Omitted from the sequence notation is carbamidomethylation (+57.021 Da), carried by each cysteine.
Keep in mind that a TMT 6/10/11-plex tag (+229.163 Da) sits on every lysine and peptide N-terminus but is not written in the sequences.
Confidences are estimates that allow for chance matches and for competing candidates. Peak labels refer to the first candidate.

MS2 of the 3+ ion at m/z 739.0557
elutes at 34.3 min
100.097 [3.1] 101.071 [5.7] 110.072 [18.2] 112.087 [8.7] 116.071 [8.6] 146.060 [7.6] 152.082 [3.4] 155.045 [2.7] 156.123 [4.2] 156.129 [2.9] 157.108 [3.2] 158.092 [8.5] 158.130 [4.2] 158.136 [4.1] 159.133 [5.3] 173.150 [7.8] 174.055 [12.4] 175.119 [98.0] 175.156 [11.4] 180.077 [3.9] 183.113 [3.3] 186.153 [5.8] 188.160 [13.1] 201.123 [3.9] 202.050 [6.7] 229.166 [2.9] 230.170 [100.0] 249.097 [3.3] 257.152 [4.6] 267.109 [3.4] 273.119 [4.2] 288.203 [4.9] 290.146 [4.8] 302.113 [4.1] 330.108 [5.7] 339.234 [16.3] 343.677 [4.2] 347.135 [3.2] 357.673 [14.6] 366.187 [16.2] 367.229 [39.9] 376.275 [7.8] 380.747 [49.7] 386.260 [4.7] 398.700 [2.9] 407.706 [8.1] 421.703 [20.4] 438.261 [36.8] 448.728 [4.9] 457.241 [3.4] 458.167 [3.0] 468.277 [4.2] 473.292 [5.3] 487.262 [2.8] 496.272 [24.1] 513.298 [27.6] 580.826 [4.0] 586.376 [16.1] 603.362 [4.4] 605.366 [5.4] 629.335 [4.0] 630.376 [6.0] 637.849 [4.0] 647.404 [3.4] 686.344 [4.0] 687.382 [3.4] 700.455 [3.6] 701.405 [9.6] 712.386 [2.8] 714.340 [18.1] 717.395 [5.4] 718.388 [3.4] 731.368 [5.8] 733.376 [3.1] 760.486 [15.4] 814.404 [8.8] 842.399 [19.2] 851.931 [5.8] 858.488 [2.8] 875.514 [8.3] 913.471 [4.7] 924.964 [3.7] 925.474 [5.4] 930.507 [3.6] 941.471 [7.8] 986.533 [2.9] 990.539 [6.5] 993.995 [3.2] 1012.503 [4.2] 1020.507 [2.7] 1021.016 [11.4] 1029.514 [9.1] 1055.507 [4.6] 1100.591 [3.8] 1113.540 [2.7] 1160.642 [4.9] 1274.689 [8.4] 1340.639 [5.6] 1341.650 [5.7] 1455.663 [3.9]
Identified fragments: 101.071 is immonium Q, 110.072 is immonium H, 112.087 is immonium R-NH3, 157.108 is y1-H2O+, 158.092 is y1-NH3+, 175.119 is y1+, 230.170 is cleaved tag, 273.119 is y2-NH3+, 290.146 is y2+, 339.234 is a1+, 347.135 is internal W(+31.99)Q, 357.673 is b3++, 367.229 is b1+, 380.747 is y4++, 421.703 is b4++, 438.261 is y5++, 468.277 is a2+, 473.292 is internal KD, 487.262 is y6-NH3++, 496.272 is b2+, 580.826 is y8++, 586.376 is internal DIK, 629.335 is y9-NH3++, 630.376 is y3-NH3+, 637.849 is y9++, 647.404 is y3+, 686.344 is a3+, 687.382 is y10++, 701.405 is internal DDIK, 714.340 is b3+, 733.376 is precursor-NH3+++, 760.486 is y4+, 814.404 is a4+, 842.399 is b4+, 851.931 is y12-NH3++, 858.488 is y5-NH3+, 875.514 is y5+, 913.471 is a5+, 924.964 is y13++, 925.474 is y13++ iso1, 941.471 is b5+, 990.539 is y6+, 1012.503 is b13-NH3++, 1021.016 is b13++, 1055.507 is b6+, 1160.642 is y8+, 1274.689 is y9+, 1340.639 is b9+, 1341.650 is b9+ iso1, 1455.663 is b10+
First choice: HEW(+31.99)QVNGLDDIKDR
Conf.: probable, 90%
Modifications: dioxidation on W3 | Precursor error: +0.8 ppm | Share of listed intensity explained: 71% | Backbone bonds with an ion: 12 of 13 | Species: Mus musculus | Precursor neutral mass: 2214.145 Da

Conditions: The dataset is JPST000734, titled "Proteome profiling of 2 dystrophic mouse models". Taxonomy: Mus musculus. Sample conditions: strain: C57BL/6 background; material: tibialis anterior muscle; health: mixed: healthy and Duchenne muscular dystrophy models; multiplexed genotypes: wild type, mdx, mdx52 (3 mice each); fraction: IEF fraction 59. The proteins had been digested by trypsin. MS/MS on Q Exactive, fragmentation by HCD.